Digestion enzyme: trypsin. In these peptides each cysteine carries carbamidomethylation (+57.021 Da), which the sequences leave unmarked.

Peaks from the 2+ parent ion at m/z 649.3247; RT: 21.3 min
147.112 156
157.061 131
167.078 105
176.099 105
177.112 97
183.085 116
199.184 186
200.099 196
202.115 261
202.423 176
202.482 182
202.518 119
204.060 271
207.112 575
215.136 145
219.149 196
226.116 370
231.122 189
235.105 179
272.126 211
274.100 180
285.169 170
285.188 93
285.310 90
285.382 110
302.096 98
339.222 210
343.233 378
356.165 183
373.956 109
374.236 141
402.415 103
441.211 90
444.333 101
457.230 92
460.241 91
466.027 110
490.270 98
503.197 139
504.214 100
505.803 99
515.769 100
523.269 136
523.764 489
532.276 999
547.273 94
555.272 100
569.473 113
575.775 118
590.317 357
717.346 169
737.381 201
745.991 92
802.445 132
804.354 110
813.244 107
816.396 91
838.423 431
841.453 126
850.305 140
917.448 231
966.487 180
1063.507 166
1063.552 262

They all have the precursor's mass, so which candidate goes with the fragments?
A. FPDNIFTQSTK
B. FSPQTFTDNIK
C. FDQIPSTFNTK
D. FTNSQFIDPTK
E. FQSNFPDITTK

B. b and y ions matched to peaks: 1 for A, 9 for B, 1 for C, 3 for D and 1 for E.

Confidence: almost certain
Matched peaks:
147.112,y1
207.112,a2
235.105,b2
374.236,y3
523.269,y9-H2O++
523.764,y9-NH3++
532.276,y9++
590.317,y5
737.381,y6
838.423,y7
966.487,y8
1063.552,y9